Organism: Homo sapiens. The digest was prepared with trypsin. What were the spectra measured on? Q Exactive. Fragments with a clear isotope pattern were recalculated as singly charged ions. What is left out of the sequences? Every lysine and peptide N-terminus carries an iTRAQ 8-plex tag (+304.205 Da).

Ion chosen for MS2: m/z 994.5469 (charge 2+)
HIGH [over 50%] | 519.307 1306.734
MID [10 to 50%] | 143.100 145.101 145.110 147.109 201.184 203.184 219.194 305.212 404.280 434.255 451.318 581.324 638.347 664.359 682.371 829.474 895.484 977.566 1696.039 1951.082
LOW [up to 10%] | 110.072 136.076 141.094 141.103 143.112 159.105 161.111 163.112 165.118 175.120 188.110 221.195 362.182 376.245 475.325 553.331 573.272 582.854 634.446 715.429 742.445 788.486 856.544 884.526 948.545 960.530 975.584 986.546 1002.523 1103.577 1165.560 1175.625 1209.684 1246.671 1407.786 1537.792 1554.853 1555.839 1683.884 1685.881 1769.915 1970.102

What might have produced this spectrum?
* EFTPPVQ[Deamidated]AAYQK	95%

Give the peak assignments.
{"y1": 451.318, "y3": 742.445, "y5": 884.526, "y8": 1209.684, "y9": 1306.734, "y10": 1407.786, "y11": 1554.853, "b1": 434.255, "b2": 581.324, "b3": 682.371, "b8": 1175.625, "b9": 1246.671, "b11": 1537.792, "b3-H2O": 664.359, "a2": 553.331, "imm Y": 136.076, "intact tag": 305.212}

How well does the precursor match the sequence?
The calculated value is m/z 994.5511, and the resulting error is -4.2 ppm.

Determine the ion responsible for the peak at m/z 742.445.
m/z 742.445 = y3; the last 3 residues (YQK), charge 1+.

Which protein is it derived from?
Hemoglobin subunit beta (HBB, P68871), residues 122 to 133.